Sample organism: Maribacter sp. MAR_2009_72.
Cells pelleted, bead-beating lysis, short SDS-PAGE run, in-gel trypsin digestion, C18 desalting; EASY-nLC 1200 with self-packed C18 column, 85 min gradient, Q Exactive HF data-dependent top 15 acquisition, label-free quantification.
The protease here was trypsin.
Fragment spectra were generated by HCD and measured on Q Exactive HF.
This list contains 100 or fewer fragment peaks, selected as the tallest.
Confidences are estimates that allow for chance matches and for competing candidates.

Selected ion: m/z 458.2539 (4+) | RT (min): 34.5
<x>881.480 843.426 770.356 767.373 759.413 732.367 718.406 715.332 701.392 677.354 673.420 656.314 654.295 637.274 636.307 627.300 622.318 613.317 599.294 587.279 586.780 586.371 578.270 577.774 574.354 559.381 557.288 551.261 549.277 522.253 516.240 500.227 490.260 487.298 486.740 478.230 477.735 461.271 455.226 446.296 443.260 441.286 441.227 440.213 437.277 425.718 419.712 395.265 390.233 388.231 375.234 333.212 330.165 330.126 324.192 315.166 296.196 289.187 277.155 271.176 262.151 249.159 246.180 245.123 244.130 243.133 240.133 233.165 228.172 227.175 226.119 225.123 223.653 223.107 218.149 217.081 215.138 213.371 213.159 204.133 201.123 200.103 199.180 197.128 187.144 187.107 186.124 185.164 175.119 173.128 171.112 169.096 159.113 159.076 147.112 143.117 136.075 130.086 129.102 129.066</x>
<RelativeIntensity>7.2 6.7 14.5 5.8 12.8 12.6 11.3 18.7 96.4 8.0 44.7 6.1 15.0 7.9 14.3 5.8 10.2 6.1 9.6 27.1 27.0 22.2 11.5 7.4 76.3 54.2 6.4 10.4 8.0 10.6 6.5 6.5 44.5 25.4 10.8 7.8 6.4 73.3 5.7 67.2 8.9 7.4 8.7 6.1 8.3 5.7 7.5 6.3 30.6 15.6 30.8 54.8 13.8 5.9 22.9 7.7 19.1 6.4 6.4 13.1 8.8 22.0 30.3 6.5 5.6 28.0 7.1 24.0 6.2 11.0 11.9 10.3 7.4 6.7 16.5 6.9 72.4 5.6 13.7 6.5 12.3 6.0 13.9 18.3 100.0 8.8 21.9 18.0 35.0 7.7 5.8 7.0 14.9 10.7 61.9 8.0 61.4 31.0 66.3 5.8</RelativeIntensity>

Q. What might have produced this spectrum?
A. {"TGNKDAQKEEAVLLSVK": "near certain, 99%"}

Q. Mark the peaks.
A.
| m/z | ion |
|---|---|
| 129.102 | y1-18 |
| 130.086 | y1-17 |
| 147.112 | y1 |
| 159.076 | b2 |
| 215.138 | y4-17^2 |
| 223.653 | y4^2 |
| 228.172 | y2-18 |
| 245.123 | a3 |
| 246.180 | y2 |
| 315.166 | internal KDA |
| 333.212 | y3 |
| 446.296 | y4 |
| 477.735 | b9-18^2 |
| 478.230 | b9-17^2 |
| 486.740 | b9^2 |
| 516.240 | b5 |
| 551.261 | b10^2 |
| 559.381 | y5 |
| 577.774 | b11-18^2 |
| 578.270 | b11-17^2 |
| 586.780 | b11^2 |
| 587.279 | b6 |
| 715.332 | b7 |
| 843.426 | b8 |

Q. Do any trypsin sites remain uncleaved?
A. 2 (after K4 and K8).

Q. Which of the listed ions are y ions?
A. y1, y2, y3, y4 and y5.